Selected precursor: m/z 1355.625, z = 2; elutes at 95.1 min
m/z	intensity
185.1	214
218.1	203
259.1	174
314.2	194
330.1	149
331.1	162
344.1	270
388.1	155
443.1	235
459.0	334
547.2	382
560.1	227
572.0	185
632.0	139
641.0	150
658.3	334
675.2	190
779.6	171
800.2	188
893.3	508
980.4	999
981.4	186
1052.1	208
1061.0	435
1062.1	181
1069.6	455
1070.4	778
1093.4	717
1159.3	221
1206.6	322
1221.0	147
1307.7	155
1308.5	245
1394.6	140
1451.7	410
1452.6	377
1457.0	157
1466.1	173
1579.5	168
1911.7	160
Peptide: IAEEEPMDTDQGSTLLSSMQSEIAK [99%]
Formula: C111H184N28O46S2
Bonds covered: 17 of 24
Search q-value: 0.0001
Measured neutral mass: 2709.235 Da
Order not fixed by the main ion series: I1-A2, P6-M7, D8-D10, S18-M19, S21-E22, A24-K25
Matched peaks:
980.4,y9
1070.4,y20²⁺
1093.4,y10
893.3,y8
1061.0,y20-H2O²⁺
1451.7,y14
547.2,y5
1452.6,y14 M+1
658.3,y6-NH3
1206.6,y11
443.1,b4
185.1,b2
218.1,y2
314.2,b3
675.2,y6
800.2,b7
981.4,y9 M+1
572.0,b5
1579.5,y15
331.1,y3
1307.7,y12
1394.6,y13

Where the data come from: The sample is from Xenopus laevis. Recorded for this sample: material: egg extract; extract: biotinylated H3.3 N-terminal tail peptide pull-down, streptavidin beads. Proteolytic enzyme: trypsin. MS/MS on Orbitrap Fusion, fragmentation by HCD. Fragments were measured at unit resolution, so match them within 0.5 m/z.